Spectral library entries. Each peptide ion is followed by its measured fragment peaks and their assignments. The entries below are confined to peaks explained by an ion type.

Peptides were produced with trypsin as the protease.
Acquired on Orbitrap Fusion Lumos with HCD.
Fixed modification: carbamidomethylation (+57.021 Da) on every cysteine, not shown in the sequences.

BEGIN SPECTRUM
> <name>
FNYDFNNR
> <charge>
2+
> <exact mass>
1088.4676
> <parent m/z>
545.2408
Peak m/z,intensity,Ion
120.081,100,Imm-F
136.076,20,Imm-Y
175.120,7,y1
234.125,6,a2
245.093,14,b2-17
262.120,29,b2
289.163,3,y2
403.206,8,y3
523.185,3,b4-17
550.275,30,y4
665.303,26,y5
828.366,35,y6
925.382,4,y7-17
942.409,8,y7
END SPECTRUM
Assignment confidence: confident

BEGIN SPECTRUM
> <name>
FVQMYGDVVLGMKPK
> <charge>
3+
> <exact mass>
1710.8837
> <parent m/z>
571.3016
Peak m/z,intensity,Ion
101.071,13,Imm-Q
120.081,100,Imm-F
129.103,45,y1-18
130.087,8,y1-17
136.076,42,Imm-Y
147.113,18,y1
219.150,83,a2
228.135,10,internal VQ
244.167,24,y2
247.145,18,b2
336.121,13,internal YGD
337.209,10,y6^2
372.262,9,y3
375.204,14,b3
560.325,46,y5
603.834,10,y11^2
669.358,16,y12^2
673.409,47,y6
724.378,27,y13-18^2
724.875,39,y13-17^2
733.383,11,y13^2
733.885,14,y13^2+i
772.478,19,y7
841.357,10,b7
940.427,9,b8
1043.594,12,y10
1206.657,9,y11
END SPECTRUM
Assignment confidence: confident

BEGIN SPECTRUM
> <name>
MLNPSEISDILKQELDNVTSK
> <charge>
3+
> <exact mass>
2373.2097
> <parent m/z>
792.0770
Peak m/z,intensity,Ion
129.103,6,y1-18
147.113,2,y1
184.109,2,internal NP-28
212.104,4,internal NP
217.138,89,a2
228.135,9,internal LN
234.146,5,y2
245.133,40,b2
296.126,2,internal PSE-18
314.136,3,internal PSE
335.194,11,y3
359.176,31,b3
427.220,3,internal PSEI
428.179,3,internal NPSE
434.263,2,y4
548.306,9,y5
581.311,3,y10^2
629.281,4,internal PSEISD
637.853,2,y11^2
663.334,5,y6
672.691,17,y18^3
694.395,2,y12^2
710.705,9,y19^3
751.909,2,y13^2
752.407,2,y13^2+i
776.417,6,y7
786.408,2,precursor-17^3
795.425,10,y14^2
851.967,10,y15^2
905.460,6,y8
916.489,7,y16^2
951.000,2,y17-18^2
960.004,14,y17^2
999.525,6,y18-18^2
1000.024,8,y18-17^2
1008.531,100,y18^2
1016.496,2,y9-17
1033.518,9,y9
1056.548,3,y19-18^2
1057.044,7,y19-17^2
1065.552,49,y19^2
1071.037,3,b19^2
1122.095,6,y20^2
1161.613,6,y10
1274.697,4,y11
1387.783,2,y12
1589.840,2,y14
END SPECTRUM
Assignment confidence: confident

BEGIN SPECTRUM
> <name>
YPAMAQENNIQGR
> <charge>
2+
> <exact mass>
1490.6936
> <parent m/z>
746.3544
Peak m/z,intensity,Ion
101.071,92,Imm-Q
136.076,100,Imm-Y
175.119,45,y1
233.129,42,a2
261.124,44,b2
332.162,47,b3
664.825,39,y12^2
665.326,46,y12^2+i
958.474,59,y8
1029.510,76,y9
1160.551,35,y10
1231.587,30,y11
END SPECTRUM
Assignment confidence: confident